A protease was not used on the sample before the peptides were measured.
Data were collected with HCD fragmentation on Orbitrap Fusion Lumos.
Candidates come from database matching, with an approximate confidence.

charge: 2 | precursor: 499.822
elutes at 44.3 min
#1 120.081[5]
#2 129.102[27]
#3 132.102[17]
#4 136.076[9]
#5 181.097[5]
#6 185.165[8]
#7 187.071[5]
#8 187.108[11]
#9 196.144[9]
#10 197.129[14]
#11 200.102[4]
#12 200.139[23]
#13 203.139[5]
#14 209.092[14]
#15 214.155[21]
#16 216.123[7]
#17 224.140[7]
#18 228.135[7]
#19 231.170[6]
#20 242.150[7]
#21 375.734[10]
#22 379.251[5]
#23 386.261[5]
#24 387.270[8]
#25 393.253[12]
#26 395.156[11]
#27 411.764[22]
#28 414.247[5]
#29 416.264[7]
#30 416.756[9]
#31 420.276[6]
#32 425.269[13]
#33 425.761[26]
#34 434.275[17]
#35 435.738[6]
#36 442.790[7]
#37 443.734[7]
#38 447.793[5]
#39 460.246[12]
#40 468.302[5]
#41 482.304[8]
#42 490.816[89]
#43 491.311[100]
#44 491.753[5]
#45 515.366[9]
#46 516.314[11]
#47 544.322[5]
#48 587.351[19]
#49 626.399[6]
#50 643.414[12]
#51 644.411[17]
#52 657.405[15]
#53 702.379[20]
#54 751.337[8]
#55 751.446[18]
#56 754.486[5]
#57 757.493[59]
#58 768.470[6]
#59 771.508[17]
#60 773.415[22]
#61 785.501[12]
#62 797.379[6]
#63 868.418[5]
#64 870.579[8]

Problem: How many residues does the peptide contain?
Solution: 8 residues long.

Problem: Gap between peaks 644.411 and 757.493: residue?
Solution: Subtraction gives 113.082, which matches the residue mass of leucine or isoleucine (L/I) (113.084).

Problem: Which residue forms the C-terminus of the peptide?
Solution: Leucine or isoleucine, L/I.

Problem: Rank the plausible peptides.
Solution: QLLERKVL
Conf.: 95%
Alternative assignments: QLLEKVRI (5%)
The evidence is split between these peptides.

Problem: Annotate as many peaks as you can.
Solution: 132.102 y1 | 214.155 a2 | 224.140 b2-H2O | 231.170 y2 | 242.150 b2 | 375.734 b6-H2O++ | 379.251 y6++ | 414.247 int ERK | 425.269 b7-H2O++ | 425.761 b7-NH3++ | 434.275 b7++ | 490.816 precursor-H2O++ | 491.311 precursor-NH3++ | 515.366 y4 | 626.399 y5-H2O | 644.411 y5 | 751.446 b6-NH3 | 757.493 y6 | 768.470 b6 | 870.579 y7

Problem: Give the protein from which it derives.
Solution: BLOC-2 complex member HPS6 (HPS6, Q86YV9), residues 341 to 348.

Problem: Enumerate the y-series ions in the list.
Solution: y1, y2, y4, y5, y6 and y7.

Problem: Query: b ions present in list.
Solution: b2, b6 and b7.

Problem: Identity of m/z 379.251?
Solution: m/z 379.251 = y6++; the last 6 residues (LERKVL), charge 2+.